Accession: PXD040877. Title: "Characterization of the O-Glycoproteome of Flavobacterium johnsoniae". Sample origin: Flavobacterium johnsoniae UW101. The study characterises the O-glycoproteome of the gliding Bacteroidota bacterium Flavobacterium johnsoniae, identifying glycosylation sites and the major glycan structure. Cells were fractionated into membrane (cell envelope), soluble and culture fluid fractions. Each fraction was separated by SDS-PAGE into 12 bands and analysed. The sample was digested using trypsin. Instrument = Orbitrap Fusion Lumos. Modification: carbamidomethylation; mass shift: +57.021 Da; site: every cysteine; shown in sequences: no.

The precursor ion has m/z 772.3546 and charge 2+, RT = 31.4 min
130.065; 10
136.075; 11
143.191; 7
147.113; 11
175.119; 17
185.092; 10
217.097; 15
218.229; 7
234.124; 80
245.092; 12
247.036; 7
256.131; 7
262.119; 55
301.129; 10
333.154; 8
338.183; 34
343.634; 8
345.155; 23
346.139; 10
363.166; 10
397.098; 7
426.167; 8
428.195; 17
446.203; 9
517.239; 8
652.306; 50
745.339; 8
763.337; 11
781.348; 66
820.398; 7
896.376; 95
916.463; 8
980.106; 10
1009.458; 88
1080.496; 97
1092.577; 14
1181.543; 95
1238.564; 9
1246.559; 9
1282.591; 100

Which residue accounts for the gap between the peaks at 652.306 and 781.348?
The separation is 129.042, consistent with glutamate (E) at residue mass 129.043.

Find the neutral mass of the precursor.
Applying (m/z − 1.00728) × 2 yields 1542.695 Da.

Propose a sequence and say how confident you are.
NFTTALDEGQEYR
Match confidence: 99%

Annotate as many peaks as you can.
175.119 y1, 338.183 y2, 652.306 y5, 781.348 y6, 896.376 y7, 1009.458 y8, 1080.496 y9, 1181.543 y10, 1282.591 y11, 262.119 b2, 363.166 b3, 245.092 b2-NH3, 345.155 b3-H2O, 346.139 b3-NH3, 446.203 b4-H2O, 517.239 b5-H2O, 234.124 a2, 136.075 imm(Y)

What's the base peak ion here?
You are looking at y11 at m/z 1282.591, which corresponds to the last 11 residues (TTALDEGQEYR), charge 1+.

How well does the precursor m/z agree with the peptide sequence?
Computed m/z 772.3548, giving -0.3 ppm error.